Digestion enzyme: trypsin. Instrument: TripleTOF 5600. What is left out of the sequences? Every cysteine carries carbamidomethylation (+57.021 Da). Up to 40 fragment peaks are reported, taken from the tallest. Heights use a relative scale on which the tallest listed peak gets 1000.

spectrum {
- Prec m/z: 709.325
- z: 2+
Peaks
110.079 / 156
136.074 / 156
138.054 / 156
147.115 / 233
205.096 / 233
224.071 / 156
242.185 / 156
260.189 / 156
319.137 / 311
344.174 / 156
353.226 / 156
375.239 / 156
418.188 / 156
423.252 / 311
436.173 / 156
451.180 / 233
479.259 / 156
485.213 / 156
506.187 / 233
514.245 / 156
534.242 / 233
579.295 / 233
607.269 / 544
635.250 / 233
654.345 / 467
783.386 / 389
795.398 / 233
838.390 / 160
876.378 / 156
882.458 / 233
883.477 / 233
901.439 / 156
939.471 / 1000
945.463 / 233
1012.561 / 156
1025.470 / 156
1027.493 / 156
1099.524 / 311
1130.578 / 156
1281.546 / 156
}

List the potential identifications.
FGNCGVEGSSYLK [99%]

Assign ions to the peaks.
939.47 = y9 | 607.27 = y11²⁺ | 654.35 = y6 | 783.39 = y7 | 319.14 = b3 | 423.25 = y3 | 1099.52 = y10 | 147.12 = y1 | 205.10 = b2 | 635.25 = b6 | 882.46 = y8 | 136.07 = immonium Y | 242.19 = y2-H2O

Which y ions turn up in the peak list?
y1, y3, y6, y7, y8, y9, y10 and y11.

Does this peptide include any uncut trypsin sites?
None.

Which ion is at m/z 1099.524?
Identity of m/z 1099.524: y10 - the last 10 residues (CGVEGSSYLK), charge 1+.